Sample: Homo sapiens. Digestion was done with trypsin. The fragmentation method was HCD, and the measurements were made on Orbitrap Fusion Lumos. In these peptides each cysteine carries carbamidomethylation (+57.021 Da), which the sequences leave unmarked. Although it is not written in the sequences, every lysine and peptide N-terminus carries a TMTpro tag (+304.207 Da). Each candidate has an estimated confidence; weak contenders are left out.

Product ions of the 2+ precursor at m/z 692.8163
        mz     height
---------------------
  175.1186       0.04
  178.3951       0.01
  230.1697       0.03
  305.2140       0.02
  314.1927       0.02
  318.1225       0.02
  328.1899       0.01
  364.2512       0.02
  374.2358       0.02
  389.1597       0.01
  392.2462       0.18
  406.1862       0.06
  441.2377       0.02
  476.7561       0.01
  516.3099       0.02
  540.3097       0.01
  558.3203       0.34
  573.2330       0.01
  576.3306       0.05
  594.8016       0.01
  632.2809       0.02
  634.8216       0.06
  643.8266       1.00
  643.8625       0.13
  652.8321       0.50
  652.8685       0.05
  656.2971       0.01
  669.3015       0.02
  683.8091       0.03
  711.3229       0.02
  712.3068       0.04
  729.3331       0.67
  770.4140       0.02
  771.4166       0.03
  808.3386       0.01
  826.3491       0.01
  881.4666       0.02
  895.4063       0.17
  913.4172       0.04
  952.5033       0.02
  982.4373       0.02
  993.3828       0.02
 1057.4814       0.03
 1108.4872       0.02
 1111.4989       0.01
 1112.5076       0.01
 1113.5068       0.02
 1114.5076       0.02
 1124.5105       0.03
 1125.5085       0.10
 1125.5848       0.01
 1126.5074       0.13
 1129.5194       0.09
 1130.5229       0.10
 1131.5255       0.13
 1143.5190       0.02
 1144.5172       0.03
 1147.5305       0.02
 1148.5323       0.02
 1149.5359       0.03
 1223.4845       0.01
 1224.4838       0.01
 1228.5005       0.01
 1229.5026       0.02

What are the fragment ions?
175.1186 is y1, 305.2140 is intact tag, 318.1225 is y2-NH3, 364.2512 is a1, 389.1597 is y3-NH3, 392.2462 is b1, 406.1862 is y3, 558.3203 is b3-H3PO4, 632.2809 is y5, 643.8266 is parent-H3PO4^2+, 656.2971 is b3, 683.8091 is parent-H2O^2+, 711.3229 is y6-H2O, 712.3068 is y6-NH3, 729.3331 is y6, 881.4666 is b6-H3PO4, 895.4063 is y8-H3PO4, 952.5033 is b7-H3PO4, 993.3828 is y8

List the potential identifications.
{"SPS[+79.9663]PPEACR": "98%"}

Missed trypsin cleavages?
Zero missed sites.